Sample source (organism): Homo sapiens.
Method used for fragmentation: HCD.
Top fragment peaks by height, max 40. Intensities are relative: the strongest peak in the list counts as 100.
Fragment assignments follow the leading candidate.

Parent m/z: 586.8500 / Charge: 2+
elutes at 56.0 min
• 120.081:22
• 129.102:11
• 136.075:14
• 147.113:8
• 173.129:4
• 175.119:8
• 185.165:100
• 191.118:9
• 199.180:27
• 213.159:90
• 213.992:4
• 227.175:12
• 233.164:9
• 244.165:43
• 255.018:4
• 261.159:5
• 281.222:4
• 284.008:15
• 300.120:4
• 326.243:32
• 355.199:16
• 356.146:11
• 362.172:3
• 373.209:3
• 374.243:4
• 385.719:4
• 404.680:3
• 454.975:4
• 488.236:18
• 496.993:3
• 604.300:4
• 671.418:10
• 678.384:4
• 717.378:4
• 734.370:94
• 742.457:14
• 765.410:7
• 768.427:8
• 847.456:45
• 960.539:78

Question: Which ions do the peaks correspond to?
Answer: {"120.081": "imm F", "129.102": "y(1)-H2O+", "147.113": "y(1)+", "185.165": "a(2)+", "199.180": "internal LL-CO", "213.159": "b(2)+", "227.175": "internal LL", "233.164": "internal LF-CO", "244.165": "y(2)+", "261.159": "internal LF", "326.243": "b(3)+", "355.199": "y(3)-H2O+", "362.172": "internal FVD", "373.209": "y(3)+", "374.243": "internal LLF", "488.236": "y(4)+", "734.370": "y(6)+", "847.456": "y(7)+", "960.539": "y(8)+"}

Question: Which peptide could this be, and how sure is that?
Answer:
1) LVLLFVDEPK [0.99]

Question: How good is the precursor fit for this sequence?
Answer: The error is +0.2 ppm, given a calculated m/z of 586.8499.

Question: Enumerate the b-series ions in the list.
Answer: b2 and b3.